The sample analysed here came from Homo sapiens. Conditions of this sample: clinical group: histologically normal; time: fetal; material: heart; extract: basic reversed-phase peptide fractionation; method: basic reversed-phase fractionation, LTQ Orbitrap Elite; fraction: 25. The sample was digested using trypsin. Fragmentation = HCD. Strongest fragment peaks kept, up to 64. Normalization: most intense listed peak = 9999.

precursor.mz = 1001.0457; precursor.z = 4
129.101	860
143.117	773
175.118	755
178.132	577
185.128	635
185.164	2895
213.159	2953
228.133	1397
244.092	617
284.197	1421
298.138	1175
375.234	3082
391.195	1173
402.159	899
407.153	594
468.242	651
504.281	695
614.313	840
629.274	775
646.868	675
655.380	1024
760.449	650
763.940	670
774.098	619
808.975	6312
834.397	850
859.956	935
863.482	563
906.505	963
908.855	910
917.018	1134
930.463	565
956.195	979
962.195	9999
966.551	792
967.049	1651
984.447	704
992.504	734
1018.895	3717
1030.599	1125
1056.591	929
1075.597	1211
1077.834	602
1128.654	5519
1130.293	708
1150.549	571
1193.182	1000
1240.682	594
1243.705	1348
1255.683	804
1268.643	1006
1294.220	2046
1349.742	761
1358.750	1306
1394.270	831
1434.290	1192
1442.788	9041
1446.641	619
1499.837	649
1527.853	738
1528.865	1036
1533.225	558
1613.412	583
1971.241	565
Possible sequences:
1. VLASNEYGIGLPAETTEPVKVSEPPLPPGRVTLVDVTR (prob. 99%)
PTMs: none; Elemental formula: C179H294N46O57; Calculated monoisotopic mass: 4000.1521 Da; Error: +0.4 ppm; Backbone bonds with an ion: 21 of 37; From protein: Titin (TTN, Q8WZ42); Location: 26199-26236; Measured neutral mass: 4000.154 Da; Residues the ladder does not order: V1-L2, S4-E6, G10-L11, P18-V19, S22-E23, P25-L26, P27-D35, V36-T37
Annotated peaks:
175.118,y1
375.234,y3
655.380,y12^2
760.449,y14^2
808.975,y15^2
917.018,y17^2
966.551,y18^2
1030.599,y19^2
1128.654,y21^2
1193.182,y22^2
1243.705,y23^2
1294.220,y24^2
1358.750,y25^2
1394.270,y26^2
1442.788,y27^2
962.195,y27^3
1527.853,y29^2
1018.895,y29^3
1056.591,y30^3
1075.597,y31^3
213.159,b2
284.197,b3
614.313,b6
834.397,b8
646.868,y12-NH3^2
1349.742,y25-H2O^2
468.242,b5-NH3
1268.643,b13-NH3
185.164,a2
185.128,internal LA
228.133,internal GIG
244.092,internal NE
298.138,internal PAE
391.195,internal YGIG
402.159,internal ASNE
407.153,internal NEY
629.274,internal PAETTE
967.049,y18^2 M+1